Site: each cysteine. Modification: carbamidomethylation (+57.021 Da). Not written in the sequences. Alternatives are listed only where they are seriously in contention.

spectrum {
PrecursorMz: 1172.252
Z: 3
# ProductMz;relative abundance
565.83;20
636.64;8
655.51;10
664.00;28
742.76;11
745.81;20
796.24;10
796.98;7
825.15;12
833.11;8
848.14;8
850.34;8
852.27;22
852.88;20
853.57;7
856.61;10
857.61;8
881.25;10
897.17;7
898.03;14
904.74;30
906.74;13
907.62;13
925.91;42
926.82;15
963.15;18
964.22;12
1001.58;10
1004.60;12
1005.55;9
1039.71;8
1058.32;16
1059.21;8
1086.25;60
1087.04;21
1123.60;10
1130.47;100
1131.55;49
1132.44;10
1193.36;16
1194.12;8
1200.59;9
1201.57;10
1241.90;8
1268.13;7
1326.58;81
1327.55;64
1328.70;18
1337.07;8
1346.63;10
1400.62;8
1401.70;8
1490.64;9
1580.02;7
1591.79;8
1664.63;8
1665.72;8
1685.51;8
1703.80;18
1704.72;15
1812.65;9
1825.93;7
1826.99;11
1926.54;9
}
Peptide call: MLIPTVGIVDSNCNPTLVTYPVPGNDDSLDAVK (highly likely, 90%)
Chemical formula: C153H248N38O52S2
Explained intensity: 47%
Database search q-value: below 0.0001
Observed mass: 3513.734 Da
Order not shown by the fragments: M1-V6, G7-D10, S11-C13, N14-L17, T19-Y20, P21-V22, G24-K33
Peaks accounted for: [(565.83, "y11^2+"), (655.51, "b6"), (664.00, "y13^2+"), (848.14, "b16-H2O^2+"), (963.15, "b18^2+"), (1004.60, "b19-H2O^2+"), (1039.71, "b10"), (1058.32, "y20^2+"), (1086.25, "b20-H2O^2+"), (1130.47, "y11"), (1131.55, "y11 13C"), (1193.36, "b22^2+"), (1241.90, "b23^2+"), (1326.58, "y13"), (1327.55, "y13 13C"), (1400.62, "b13"), (1825.93, "b17")]

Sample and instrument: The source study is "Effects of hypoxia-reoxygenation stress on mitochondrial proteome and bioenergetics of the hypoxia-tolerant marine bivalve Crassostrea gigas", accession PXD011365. The material is from Magallana gigas. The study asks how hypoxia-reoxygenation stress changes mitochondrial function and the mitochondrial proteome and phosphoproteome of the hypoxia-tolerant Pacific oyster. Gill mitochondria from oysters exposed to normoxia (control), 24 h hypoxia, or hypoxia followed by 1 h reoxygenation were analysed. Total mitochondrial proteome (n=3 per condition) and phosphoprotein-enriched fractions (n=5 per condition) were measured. Conditions of this sample: material: gill mitochondria; extract: phosphoprotein-enriched mitochondrial proteins. Digestion of the proteins employed trypsin. Fragment m/z values are accurate only to about 0.5.